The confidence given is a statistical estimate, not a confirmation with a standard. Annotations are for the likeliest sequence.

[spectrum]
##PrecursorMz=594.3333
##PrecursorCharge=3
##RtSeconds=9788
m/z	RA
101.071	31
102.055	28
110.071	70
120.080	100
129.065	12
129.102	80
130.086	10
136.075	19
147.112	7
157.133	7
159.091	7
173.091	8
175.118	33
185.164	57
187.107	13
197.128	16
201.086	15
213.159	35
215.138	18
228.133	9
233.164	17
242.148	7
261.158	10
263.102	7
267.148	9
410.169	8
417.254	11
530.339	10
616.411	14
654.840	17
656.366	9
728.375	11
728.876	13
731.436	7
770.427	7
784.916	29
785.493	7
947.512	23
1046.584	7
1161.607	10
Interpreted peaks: 175.118 -> y1, 616.411 -> y5, 731.436 -> y6, 947.512 -> y8, 1046.584 -> y9, 1161.607 -> y10, 654.840 -> y11(2+), 728.375 -> y12(2+), 784.916 -> y13(2+), 213.159 -> b2, 185.164 -> a2, 187.107 -> internal-VS, 197.128 -> internal-TL-H2O, 215.138 -> internal-TL, 233.164 -> internal-LF-CO, 261.158 -> internal-LF, 263.102 -> internal-FD, 410.169 -> internal-FFD, 102.055 -> immonium E, 120.080 -> immonium F, 728.876 -> y12(2+)+i
Top hit: LVLFFDVSEDTLVKR
Reliability: 0.99
Not ruled out: nothing close
Modified residues: none | Theoretical neutral mass: 1779.9771 Da | Precursor mass error: +0.6 ppm | Intensity explained: 59% | Organism: Brugia malayi

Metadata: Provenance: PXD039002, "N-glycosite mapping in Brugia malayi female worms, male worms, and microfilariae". This sample is of Brugia malayi origin. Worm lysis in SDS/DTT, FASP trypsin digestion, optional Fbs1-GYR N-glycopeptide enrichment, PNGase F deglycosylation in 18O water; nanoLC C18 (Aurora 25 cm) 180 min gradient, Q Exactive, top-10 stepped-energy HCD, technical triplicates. Sample conditions: material: whole worms; time: adult male; treatment: PNGase F deglycosylation in 18O water; extract: total tryptic peptides (no enrichment). The proteins underwent trypsin digestion. The experiment used Q Exactive as its mass spectrometer.